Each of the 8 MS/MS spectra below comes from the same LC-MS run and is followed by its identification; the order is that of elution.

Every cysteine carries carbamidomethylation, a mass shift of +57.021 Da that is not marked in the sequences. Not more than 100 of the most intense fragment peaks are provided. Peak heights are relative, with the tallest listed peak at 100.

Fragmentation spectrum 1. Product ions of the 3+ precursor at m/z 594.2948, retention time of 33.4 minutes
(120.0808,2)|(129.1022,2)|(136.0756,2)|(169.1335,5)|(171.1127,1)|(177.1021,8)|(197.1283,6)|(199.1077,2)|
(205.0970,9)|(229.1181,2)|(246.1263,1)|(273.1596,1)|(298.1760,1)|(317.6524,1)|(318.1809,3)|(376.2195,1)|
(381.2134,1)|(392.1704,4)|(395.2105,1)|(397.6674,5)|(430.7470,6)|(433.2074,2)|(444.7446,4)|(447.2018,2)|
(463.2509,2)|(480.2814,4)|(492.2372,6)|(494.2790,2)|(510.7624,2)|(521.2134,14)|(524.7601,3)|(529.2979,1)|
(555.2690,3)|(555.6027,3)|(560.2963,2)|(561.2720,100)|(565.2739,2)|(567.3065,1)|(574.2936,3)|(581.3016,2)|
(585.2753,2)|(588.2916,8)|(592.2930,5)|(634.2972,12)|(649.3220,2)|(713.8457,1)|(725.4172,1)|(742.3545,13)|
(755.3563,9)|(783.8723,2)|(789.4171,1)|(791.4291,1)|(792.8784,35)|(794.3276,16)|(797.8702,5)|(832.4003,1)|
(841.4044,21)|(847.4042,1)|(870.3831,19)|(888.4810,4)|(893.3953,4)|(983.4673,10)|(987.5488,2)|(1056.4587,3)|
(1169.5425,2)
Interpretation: VPTGEKLYVCIECGR
Conf.: 0.99
Measured neutral mass: 1779.863 Da
Explained peaks:
- y14³⁺, 561.2720
- y13²⁺, 792.8784
- y14²⁺, 841.4044
- y6, 794.3276
- y4, 521.2134
- y12²⁺, 742.3545
- y5, 634.2972
- precursor-H2O³⁺, 588.2916
- b2, 197.1283
- a2, 169.1335
- y6²⁺, 397.6674
- y3, 392.1704
- y7, 893.3953
- b8, 888.4810
- b8²⁺, 444.7446
- y8, 1056.4587
- b10²⁺, 574.2936
- y13-H2O²⁺, 783.8723
- int. PT, 199.1077
- y10²⁺, 649.3220
- y7²⁺, 447.2018
- b9, 987.5488
- y9²⁺, 585.2753
- b9²⁺, 494.2790
- y9, 1169.5425
- immonium Y, 136.0756
- y5²⁺, 317.6524
- int. PT-CO, 171.1127
- b3, 298.1760
- y11²⁺, 713.8457
- y14-H2O²⁺, 832.4003
- b7, 725.4172
- int. LYV, 376.2195

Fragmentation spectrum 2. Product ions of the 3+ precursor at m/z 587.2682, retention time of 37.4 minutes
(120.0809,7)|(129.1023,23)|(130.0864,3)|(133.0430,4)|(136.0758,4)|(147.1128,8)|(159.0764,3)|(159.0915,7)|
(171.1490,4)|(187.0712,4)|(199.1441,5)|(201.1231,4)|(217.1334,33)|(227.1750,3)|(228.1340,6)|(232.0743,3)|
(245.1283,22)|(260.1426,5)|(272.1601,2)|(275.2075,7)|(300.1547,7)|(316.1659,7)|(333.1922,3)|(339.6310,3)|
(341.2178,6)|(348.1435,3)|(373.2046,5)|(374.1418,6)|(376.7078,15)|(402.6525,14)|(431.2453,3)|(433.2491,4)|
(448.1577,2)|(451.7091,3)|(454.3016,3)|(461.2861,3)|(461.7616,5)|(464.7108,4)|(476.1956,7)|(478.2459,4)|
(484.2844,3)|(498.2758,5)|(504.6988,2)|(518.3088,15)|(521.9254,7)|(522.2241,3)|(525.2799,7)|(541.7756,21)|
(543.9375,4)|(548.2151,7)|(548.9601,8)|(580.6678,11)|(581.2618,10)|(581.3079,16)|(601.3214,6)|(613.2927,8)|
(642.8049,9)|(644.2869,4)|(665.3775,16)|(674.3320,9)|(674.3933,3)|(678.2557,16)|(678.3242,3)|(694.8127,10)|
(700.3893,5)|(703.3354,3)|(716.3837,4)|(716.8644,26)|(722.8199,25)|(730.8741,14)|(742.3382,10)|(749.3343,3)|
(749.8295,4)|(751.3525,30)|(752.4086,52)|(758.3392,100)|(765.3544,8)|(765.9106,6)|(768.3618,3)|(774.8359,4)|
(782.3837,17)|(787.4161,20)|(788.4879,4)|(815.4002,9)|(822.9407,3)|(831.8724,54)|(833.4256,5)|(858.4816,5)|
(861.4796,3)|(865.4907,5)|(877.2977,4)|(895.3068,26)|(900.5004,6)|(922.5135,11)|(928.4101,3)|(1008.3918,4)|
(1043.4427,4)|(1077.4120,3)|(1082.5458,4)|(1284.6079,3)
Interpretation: PFACSDCGLSFGWKK
Conf.: 0.99
Measured neutral mass: 1758.783 Da
Explained peaks:
- y13²⁺, 758.3392
- y14²⁺, 831.8724
- y6, 752.4086
- a2, 217.1334
- b8, 895.3068
- y12²⁺, 722.8199
- y1-H2O, 129.1023
- b2, 245.1283
- y9²⁺, 541.7756
- y5, 665.3775
- b6, 678.2557
- y6²⁺, 376.7078
- y4, 518.3088
- y8, 922.5135
- precursor-H2O³⁺, 581.2618
- y11²⁺, 642.8049
- y1, 147.1128
- b3, 316.1659
- immonium F, 120.0809
- b4, 476.1956
- immonium W, 159.0915
- y2, 275.2075
- y7, 865.4907
- y8²⁺, 461.7616
- y9, 1082.5458
- b9, 1008.3918
- immonium C(cam), 133.0430
- y7²⁺, 433.2491
- b8-H2O, 877.2977
- y13-NH3²⁺, 749.8295
- int. LS, 201.1231
- y5²⁺, 333.1922
- y13-H2O²⁺, 749.3343
- y3, 461.2861
- int. AC, 232.0743
- y1-NH3, 130.0864
- b10-H2O, 1077.4120
- y11, 1284.6079

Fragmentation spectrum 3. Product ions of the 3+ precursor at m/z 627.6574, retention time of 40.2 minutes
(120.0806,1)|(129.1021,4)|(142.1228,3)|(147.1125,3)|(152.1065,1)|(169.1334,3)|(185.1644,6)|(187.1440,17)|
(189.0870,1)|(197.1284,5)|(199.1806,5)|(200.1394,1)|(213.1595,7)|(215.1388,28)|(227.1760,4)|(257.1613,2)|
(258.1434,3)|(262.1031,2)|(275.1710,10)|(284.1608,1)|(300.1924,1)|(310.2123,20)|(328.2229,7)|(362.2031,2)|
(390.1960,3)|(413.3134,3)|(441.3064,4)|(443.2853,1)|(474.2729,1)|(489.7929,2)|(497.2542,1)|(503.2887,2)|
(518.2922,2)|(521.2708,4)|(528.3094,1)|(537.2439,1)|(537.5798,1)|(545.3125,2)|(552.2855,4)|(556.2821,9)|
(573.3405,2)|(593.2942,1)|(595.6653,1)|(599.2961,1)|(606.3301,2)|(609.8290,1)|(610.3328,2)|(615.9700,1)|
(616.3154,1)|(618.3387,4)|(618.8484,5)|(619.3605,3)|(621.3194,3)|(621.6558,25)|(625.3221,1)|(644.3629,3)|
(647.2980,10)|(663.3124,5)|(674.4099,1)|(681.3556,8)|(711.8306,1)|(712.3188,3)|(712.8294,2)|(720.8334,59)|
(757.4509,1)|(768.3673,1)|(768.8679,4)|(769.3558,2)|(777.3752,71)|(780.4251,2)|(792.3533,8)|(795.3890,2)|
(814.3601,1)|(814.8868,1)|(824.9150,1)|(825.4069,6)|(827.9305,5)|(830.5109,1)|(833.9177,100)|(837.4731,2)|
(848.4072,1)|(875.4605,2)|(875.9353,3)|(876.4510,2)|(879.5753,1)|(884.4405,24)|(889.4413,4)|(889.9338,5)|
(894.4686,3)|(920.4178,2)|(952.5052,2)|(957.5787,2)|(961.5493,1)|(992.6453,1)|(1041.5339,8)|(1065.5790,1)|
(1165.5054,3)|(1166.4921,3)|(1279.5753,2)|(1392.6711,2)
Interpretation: LTIIFKNMQECIDQK
Conf.: 0.99
Measured neutral mass: 1879.950 Da
Explained peaks:
- y13²⁺, 833.9177
- y12²⁺, 777.3752
- y11²⁺, 720.8334
- b2, 215.1388
- precursor-H2O³⁺, 621.6558
- y14²⁺, 884.4405
- b3-H2O, 310.2123
- a2, 187.1440
- y2, 275.1710
- y10²⁺, 647.2980
- y13³⁺, 556.2821
- y6, 792.3533
- b3, 328.2229
- y13-NH3²⁺, 825.4069
- y5, 663.3124
- b2-H2O, 197.1284
- int. II-CO, 199.1806
- y12-NH3²⁺, 768.8679
- y1-H2O, 129.1021
- b4, 441.3064
- int. II, 227.1760
- y3, 390.1960
- y11-NH3²⁺, 712.3188
- y9, 1165.5054
- y2-NH3, 258.1434
- y14-NH3²⁺, 875.9353
- a4, 413.3134
- y1, 147.1125
- y7, 920.4178
- y2-H2O, 257.1613
- b13-NH3²⁺, 795.3890
- b9²⁺, 545.3125
- b8, 961.5493
- immonium F, 120.0806
- y13-H2O²⁺, 824.9150
- b10²⁺, 609.8290
- y12-H2O²⁺, 768.3673
- y11-H2O²⁺, 711.8306
- b7, 830.5109

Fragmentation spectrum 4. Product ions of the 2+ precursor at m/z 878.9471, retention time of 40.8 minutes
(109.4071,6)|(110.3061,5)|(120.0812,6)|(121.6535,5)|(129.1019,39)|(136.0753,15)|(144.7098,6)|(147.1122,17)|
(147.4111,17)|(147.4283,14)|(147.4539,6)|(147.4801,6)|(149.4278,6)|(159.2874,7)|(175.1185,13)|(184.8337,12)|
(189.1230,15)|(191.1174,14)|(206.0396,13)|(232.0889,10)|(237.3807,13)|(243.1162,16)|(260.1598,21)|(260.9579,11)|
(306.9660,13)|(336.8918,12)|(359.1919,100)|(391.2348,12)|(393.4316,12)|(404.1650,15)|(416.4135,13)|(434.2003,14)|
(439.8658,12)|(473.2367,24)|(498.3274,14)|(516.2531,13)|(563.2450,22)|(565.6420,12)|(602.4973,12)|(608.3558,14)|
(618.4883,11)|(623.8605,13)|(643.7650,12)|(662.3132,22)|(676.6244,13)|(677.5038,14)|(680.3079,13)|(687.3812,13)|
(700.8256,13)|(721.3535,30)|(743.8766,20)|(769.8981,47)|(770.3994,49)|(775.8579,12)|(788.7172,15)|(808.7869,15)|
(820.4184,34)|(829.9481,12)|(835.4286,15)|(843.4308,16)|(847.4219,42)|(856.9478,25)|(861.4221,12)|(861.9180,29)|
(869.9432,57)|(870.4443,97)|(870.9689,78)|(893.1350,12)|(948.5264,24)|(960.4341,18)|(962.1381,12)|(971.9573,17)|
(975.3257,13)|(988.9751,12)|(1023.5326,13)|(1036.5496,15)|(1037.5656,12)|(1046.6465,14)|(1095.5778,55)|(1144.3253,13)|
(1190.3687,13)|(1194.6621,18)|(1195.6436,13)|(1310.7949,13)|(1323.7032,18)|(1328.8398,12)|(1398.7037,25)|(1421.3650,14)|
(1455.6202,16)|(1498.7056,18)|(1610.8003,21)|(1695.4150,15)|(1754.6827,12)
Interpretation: AFSQEVFKVTFNPDK
Conf.: 0.99
Measured neutral mass: 1755.880 Da
Explained peaks:
- y3, 359.1919
- precursor-NH3²⁺, 870.4443
- precursor-H2O²⁺, 869.9432
- y9, 1095.5778
- y13²⁺ isotope, 770.3994
- y13²⁺, 769.8981
- y1-H2O, 129.1019
- y7, 820.4184
- y6, 721.3535
- b12, 1398.7037
- y4, 473.2367
- y8, 948.5264
- b6, 662.3132
- b5, 563.2450
- b14, 1610.8003
- y10, 1194.6621
- y11, 1323.7032
- y1, 147.1122
- y14²⁺, 843.4308
- b9, 1036.5496
- a2, 191.1174
- b4, 434.2003
- immonium F, 120.0812

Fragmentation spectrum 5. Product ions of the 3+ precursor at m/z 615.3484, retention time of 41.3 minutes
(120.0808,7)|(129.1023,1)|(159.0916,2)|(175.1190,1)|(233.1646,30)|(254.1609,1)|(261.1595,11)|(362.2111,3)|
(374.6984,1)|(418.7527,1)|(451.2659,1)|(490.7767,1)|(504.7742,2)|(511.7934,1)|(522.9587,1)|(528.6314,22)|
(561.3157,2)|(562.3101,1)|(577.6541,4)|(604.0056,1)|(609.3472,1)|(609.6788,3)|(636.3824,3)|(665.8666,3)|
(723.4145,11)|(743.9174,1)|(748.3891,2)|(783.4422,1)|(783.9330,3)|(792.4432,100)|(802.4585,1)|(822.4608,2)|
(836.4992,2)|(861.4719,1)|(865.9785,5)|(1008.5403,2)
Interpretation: LFPRPPNWLSGKYLR
Conf.: 0.99
Measured neutral mass: 1843.023 Da
Explained peaks:
- y13²⁺, 792.4432
- a2, 233.1646
- y13³⁺, 528.6314
- y6, 723.4145
- b2, 261.1595
- immonium F, 120.0808
- y14²⁺, 865.9785
- y14³⁺, 577.6541
- y13-NH3²⁺, 783.9330
- precursor-NH3³⁺, 609.6788
- y5, 636.3824
- y11²⁺, 665.8666
- y6²⁺, 362.2111
- b8²⁺, 504.7742
- b8, 1008.5403
- y7, 836.4992
- b7, 822.4608
- immonium W, 159.0916
- int. PRPPNW, 748.3891
- b9²⁺, 561.3157
- int. PR, 254.1609
- precursor-H2O³⁺, 609.3472
- y7²⁺, 418.7527
- y12²⁺, 743.9174
- y13-H2O²⁺, 783.4422
- y8²⁺, 511.7934
- int. PRPPN, 562.3101
- y3, 451.2659
- y1, 175.1190

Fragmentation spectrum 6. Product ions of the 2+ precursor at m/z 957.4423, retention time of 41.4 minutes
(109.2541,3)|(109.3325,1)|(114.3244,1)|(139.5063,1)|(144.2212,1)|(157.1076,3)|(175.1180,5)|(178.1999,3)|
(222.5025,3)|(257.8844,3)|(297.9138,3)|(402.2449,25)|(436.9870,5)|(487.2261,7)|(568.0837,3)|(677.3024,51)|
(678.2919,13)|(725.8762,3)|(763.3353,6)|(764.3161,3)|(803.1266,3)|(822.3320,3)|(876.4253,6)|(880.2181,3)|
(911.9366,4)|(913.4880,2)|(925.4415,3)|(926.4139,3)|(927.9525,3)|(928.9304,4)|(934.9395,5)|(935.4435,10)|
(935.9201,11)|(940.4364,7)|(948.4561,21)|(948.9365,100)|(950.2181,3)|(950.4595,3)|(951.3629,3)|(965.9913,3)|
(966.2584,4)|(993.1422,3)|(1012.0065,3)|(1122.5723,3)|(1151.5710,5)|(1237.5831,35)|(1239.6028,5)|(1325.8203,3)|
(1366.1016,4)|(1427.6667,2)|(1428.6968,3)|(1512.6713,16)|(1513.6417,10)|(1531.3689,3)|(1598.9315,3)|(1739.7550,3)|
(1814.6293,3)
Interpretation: RNSEFEIFVDCDINR
Conf.: 0.99
Measured neutral mass: 1912.870 Da
Explained peaks:
- precursor-NH3²⁺, 948.9365
- y5, 677.3024
- b10, 1237.5831
- y3, 402.2449
- precursor-H2O²⁺, 948.4561
- b12, 1512.6713
- b4, 487.2261
- b7, 876.4253
- b6, 763.3353
- y1, 175.1180
- y9, 1151.5710
- b9, 1122.5723
- y1-H2O, 157.1076
- b14, 1739.7550
- y11, 1427.6667

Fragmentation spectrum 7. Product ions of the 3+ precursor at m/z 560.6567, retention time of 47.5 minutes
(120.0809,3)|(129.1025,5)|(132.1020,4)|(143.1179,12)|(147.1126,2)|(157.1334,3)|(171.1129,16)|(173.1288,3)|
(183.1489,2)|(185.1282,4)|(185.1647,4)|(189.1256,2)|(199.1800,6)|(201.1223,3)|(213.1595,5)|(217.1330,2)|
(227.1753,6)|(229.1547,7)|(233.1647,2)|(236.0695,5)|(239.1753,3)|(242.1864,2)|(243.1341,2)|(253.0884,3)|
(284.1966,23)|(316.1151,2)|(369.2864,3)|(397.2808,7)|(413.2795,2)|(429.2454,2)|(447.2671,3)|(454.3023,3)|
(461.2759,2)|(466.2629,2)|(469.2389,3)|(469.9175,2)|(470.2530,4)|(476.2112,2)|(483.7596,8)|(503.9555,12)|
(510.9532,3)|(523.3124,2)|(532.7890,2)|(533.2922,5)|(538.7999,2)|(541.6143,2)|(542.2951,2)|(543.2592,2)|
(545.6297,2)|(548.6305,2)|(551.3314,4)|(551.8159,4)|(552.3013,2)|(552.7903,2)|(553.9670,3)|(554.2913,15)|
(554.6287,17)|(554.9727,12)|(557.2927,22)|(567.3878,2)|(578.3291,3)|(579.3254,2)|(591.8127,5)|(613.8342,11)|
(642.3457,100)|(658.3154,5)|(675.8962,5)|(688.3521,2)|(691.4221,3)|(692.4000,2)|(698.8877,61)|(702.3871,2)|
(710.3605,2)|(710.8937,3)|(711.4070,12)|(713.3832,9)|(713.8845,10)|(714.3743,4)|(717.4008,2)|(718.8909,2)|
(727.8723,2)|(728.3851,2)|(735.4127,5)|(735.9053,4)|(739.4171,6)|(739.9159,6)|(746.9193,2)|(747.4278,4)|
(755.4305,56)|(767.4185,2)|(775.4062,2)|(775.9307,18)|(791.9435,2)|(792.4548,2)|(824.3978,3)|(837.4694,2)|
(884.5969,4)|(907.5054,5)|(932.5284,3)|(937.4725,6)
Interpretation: AVILGIFGTVQYRSR
Conf.: 0.90
Measured neutral mass: 1678.948 Da
Explained peaks:
- y11²⁺, 642.3457
- y12²⁺, 698.8877
- y13²⁺, 755.4305
- b3, 284.1966
- y9²⁺, 557.2927
- b2, 171.1129
- a2, 143.1179
- y13³⁺, 503.9555
- y10²⁺, 613.8342
- y8²⁺, 483.7596
- b4, 397.2808
- int. IL-CO, 199.1800
- int. IL, 227.1753
- int. VI, 213.1595
- int. VI-CO, 185.1647
- y13-NH3²⁺ isotope, 747.4278
- int. TV-CO, 173.1288
- int. TV, 201.1223
- immonium F, 120.0809
- a4, 369.2864
- b5, 454.3023
- y13-NH3²⁺, 746.9193
- b6, 567.3878
- y12³⁺, 466.2629

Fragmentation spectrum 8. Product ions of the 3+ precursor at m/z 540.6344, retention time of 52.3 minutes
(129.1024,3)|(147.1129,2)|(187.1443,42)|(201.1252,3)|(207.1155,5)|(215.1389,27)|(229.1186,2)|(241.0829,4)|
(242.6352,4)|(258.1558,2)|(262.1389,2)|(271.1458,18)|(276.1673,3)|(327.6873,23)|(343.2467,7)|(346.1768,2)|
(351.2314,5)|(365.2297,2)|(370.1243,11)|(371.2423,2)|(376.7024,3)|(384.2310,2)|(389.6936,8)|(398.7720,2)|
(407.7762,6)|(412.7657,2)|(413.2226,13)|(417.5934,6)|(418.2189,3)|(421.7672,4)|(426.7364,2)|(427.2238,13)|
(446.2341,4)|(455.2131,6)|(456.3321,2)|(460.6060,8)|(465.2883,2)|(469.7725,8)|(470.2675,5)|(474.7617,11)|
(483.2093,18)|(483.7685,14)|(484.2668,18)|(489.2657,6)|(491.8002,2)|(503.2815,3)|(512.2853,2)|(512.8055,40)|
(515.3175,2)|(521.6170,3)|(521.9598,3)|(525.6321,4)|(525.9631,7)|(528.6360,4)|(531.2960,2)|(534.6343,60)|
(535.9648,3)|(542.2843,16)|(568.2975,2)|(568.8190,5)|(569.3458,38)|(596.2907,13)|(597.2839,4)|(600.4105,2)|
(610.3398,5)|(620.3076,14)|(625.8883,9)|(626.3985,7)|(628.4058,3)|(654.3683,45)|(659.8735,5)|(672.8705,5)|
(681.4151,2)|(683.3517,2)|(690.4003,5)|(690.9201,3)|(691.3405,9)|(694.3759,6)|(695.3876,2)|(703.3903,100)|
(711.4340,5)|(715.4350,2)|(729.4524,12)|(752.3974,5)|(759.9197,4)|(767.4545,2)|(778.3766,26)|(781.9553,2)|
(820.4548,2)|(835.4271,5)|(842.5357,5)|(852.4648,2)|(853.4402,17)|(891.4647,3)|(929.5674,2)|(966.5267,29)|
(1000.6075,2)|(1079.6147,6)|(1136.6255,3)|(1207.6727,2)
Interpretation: TLSVKSILSAMNLDK
Conf.: 0.90
Measured neutral mass: 1618.881 Da
Explained peaks:
- y13²⁺, 703.3903
- precursor-H2O³⁺, 534.6343
- a2, 187.1443
- b2, 215.1389
- y7, 778.3766
- y5, 620.3076
- b7, 729.4524
- y6, 691.3405
- y7²⁺, 389.6936
- y4, 489.2657
- b7-H2O, 711.4340
- y12²⁺, 659.8735
- b8, 842.5357
- y11²⁺, 610.3398
- y8²⁺, 446.2341
- b8²⁺, 421.7672
- int. LS, 201.1252
- y8, 891.4647
- y1-H2O, 129.1024
- b8-H2O²⁺, 412.7657
- b10-H2O²⁺, 491.8002
- b9²⁺, 465.2883
- y6²⁺, 346.1768
- y1, 147.1129
- b7²⁺, 365.2297
- b9, 929.5674
- int. LD, 229.1186
- b10, 1000.6075
- y2, 262.1389

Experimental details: Fragmentation method: HCD. Origin: chemical peptide synthesis.